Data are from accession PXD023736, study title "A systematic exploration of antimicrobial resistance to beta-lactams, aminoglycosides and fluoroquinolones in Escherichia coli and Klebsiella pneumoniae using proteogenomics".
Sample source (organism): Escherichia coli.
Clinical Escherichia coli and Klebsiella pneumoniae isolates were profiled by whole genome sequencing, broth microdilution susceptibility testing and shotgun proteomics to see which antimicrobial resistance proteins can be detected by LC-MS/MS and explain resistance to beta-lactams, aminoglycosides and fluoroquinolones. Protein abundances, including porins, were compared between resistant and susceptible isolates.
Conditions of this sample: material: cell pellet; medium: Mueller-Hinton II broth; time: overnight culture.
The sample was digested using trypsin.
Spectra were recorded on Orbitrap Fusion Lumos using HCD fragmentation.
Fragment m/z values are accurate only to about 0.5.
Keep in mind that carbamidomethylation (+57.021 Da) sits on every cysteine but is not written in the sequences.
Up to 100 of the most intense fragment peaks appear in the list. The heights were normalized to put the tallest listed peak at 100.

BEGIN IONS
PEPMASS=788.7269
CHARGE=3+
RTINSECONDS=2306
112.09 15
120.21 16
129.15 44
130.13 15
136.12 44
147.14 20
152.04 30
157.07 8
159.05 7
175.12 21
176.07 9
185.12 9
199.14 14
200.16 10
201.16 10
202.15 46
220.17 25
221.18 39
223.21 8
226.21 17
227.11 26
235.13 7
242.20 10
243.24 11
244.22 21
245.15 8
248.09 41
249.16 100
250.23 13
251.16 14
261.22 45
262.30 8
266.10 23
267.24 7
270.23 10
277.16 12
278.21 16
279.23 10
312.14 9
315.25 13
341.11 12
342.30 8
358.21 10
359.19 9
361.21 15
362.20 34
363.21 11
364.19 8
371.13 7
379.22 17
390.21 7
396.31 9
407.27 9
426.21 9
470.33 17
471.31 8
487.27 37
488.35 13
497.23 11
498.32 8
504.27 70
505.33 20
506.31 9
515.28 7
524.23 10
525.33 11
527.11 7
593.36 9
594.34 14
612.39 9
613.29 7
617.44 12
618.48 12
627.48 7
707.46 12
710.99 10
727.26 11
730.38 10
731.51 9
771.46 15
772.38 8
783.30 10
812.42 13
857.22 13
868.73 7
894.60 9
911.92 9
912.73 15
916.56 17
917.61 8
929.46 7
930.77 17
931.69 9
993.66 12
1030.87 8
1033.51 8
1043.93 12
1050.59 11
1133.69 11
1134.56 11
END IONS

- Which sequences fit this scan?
  1. QHLYSISDEQLRPYFPENK, probability 99%

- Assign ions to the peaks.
  120.21: F immonium
129.15: y1-H2O
136.12: Y immonium
147.14: y1
244.22: y4^2+ or y2-NH3
248.09: b2-H2O
249.16: b2-NH3
261.22: y2
266.10: b2
315.25: b5^2+
361.21: b3-H2O
362.20: b3-NH3
363.21: b3-NH3 iso1
379.22: b3
390.21: y3
487.27: y4
488.35: y4 iso1
524.23: b4-H2O
710.99: y11^2+
868.73: y14^2+
894.60: y7
911.92: y15^2+
993.66: y16^2+
1033.51: y8-NH3
1050.59: y8

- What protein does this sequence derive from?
  Oligopeptidase A (prlC, P27298), residues 343 to 361.

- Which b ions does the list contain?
  b2, b3 and b5.

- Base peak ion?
  m/z 249.16: b2-NH3, the first 2 residues (QH), charge 1+ after loss of ammonia.

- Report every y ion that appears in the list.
  y1, y2, y3, y4, y7, y8, y11, y14, y15 and y16.